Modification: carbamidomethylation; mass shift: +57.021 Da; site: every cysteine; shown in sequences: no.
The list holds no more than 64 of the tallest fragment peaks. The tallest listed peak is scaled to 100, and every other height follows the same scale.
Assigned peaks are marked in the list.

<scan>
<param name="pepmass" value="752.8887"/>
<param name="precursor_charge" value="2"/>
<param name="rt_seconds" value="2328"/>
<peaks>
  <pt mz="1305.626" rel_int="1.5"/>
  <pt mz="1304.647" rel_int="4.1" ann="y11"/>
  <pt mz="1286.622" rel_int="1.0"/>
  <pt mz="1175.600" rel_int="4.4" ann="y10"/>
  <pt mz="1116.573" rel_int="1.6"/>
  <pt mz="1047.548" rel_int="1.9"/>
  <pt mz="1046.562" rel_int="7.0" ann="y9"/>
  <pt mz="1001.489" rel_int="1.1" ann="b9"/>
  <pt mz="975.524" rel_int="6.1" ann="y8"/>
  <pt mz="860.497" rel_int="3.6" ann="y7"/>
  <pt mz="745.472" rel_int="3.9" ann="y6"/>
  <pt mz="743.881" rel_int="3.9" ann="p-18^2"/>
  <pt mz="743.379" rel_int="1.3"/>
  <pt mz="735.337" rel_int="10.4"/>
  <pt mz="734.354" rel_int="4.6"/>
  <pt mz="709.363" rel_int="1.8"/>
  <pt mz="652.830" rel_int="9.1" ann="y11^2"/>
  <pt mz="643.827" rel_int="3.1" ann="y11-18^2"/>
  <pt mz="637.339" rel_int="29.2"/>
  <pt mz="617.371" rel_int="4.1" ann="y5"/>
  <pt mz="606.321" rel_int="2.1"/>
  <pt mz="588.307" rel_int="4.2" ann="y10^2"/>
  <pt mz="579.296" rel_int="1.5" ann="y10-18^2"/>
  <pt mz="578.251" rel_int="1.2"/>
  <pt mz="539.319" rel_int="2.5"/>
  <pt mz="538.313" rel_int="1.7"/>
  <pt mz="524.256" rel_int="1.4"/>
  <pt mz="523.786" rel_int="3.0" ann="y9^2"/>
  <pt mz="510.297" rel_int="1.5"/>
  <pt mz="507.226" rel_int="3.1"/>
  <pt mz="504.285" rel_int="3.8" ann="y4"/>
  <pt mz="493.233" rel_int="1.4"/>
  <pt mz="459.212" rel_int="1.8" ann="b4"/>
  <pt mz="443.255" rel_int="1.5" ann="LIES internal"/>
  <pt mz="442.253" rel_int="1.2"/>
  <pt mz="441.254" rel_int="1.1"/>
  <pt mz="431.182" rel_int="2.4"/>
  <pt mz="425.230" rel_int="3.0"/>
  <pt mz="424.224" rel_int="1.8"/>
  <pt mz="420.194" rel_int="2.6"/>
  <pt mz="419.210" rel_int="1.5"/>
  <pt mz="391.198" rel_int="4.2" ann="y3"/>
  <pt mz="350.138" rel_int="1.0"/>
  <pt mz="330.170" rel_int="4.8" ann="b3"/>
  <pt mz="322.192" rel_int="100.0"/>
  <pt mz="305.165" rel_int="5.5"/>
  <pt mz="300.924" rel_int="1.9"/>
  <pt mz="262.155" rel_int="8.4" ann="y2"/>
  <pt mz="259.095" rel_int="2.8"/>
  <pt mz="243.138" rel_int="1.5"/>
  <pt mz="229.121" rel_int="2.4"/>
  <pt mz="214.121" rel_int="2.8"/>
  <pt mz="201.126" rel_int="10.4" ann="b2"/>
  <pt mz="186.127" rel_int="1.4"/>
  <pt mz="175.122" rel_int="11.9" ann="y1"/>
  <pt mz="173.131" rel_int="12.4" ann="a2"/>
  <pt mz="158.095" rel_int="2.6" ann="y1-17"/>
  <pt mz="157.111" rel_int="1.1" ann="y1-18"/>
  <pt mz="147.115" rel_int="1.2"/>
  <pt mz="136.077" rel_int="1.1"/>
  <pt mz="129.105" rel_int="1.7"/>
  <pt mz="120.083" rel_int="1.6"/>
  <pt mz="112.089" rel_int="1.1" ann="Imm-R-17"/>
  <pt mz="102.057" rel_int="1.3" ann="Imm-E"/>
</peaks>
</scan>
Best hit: SLEEADDKLIESR, 99%
Molecular formula: C62H105N17O26
Error: +14.1 ppm
Matched intensity: 38%
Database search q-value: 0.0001

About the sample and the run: Sample conditions: material: bacterial cells; medium: meat simulation medium; time: exponential growth phase. The sample was digested using trypsin. Peptides were fragmented with HCD and the spectra were recorded on Q Exactive HF-X.